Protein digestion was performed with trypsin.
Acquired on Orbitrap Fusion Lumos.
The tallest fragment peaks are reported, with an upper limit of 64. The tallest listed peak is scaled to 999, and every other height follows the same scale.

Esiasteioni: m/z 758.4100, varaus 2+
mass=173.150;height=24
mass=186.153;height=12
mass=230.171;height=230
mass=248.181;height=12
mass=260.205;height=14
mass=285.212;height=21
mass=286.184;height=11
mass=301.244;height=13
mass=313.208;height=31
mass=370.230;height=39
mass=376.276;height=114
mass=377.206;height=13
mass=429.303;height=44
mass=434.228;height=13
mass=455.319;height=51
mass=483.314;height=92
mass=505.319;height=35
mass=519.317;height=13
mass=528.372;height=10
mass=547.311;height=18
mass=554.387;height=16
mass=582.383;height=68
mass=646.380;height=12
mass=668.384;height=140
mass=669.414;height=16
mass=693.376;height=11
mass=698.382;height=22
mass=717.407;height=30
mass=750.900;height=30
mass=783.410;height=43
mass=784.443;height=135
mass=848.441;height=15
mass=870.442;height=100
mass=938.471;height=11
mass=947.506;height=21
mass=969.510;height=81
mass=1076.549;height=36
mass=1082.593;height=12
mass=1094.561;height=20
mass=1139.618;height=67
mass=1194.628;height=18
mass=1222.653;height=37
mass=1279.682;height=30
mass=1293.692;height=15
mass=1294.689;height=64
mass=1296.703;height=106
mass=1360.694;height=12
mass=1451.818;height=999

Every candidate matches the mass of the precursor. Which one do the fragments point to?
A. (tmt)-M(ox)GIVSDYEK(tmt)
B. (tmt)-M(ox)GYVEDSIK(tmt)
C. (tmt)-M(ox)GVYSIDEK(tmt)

A: (tmt)-M(ox)GIVSDYEK(tmt). How many b and y ions match? 13 for A, 5 for B and 6 for C.

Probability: 99%
Fragment ions: 230.171 tag ion | 370.230 b2-CH4SO | 376.276 y1 | 377.206 b1 | 434.228 b2 | 483.314 b3-CH4SO | 505.319 y2 | 519.317 a3 | 547.311 b3 | 582.383 b4-CH4SO | 646.380 b4 | 668.384 y3 | 669.414 b5-CH4SO | 783.410 y4 | 784.443 b6-CH4SO | 848.441 b6 | 870.442 y5 | 947.506 b7-CH4SO | 969.510 y6 | 1076.549 b8-CH4SO | 1082.593 y7 | 1139.618 y8